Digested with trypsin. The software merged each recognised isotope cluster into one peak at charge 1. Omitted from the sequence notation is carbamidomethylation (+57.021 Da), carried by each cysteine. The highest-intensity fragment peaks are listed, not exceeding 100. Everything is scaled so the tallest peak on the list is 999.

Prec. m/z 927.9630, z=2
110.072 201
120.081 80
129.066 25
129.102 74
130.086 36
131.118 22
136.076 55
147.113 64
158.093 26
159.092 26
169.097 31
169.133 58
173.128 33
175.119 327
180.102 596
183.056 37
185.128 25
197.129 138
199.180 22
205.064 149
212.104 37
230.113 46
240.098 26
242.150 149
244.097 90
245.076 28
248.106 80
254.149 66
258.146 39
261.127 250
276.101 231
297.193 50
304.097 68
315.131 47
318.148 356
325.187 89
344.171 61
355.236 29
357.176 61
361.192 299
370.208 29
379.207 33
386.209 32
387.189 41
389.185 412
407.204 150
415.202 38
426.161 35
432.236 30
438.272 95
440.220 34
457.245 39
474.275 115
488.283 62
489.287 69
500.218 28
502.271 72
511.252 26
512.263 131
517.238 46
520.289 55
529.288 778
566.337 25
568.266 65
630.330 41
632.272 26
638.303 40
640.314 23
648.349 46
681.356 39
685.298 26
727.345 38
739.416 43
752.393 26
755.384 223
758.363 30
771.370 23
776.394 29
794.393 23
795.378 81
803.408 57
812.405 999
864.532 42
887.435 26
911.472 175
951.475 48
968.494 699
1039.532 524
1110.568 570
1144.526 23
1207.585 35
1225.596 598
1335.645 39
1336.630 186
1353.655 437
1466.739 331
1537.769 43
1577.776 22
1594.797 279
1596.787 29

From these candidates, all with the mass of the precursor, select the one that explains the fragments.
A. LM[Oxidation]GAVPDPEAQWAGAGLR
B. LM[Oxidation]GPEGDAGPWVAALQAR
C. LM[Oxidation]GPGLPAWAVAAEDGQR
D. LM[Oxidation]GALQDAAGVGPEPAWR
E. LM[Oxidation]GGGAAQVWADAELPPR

D; LM[Oxidation]GALQDAAGVGPEPAWR. For the b and y ions, the match counts are 7 for A, 6 for B, 6 for C, 20 for D and 5 for E.

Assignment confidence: 99%
Assignments:
- int. GA, 129.07
- y1-NH3, 158.09
- W immonium, 159.09
- int. PA, 169.10
- y1, 175.12
- int. AL, 185.13
- b2-CH4SO, 197.13
- int. M[Oxidation]G, 205.06
- int. LQ, 242.15
- b3-CH4SO, 254.15
- b2, 261.13
- int. M[Oxidation]GA, 276.10
- int. QDA, 315.13
- b3, 318.15
- b4-CH4SO, 325.19
- y2-NH3, 344.17
- int. LQD, 357.18
- a4, 361.19
- int. GALQ, 370.21
- b4, 389.19
- y3, 432.24
- b5-CH4SO, 438.27
- a5, 474.28
- b5, 502.27
- y4-NH3, 512.26
- y4, 529.29
- b6, 630.33
- y5-H2O, 640.31
- b7-CH4SO, 681.36
- b7-H2O, 727.35
- b8-CH4SO, 752.39
- y6, 755.38
- y7-H2O, 794.39
- y7-NH3, 795.38
- y7, 812.41
- b9, 887.44
- y8, 911.47
- y9-NH3, 951.48
- y9, 968.49
- y10, 1039.53
- y11, 1110.57
- y12-H2O, 1207.59
- y12, 1225.60
- y13-H2O, 1335.65
- y13-NH3, 1336.63
- y13, 1353.66
- y14, 1466.74
- y15, 1537.77
- y16-NH3, 1577.78
- y16, 1594.80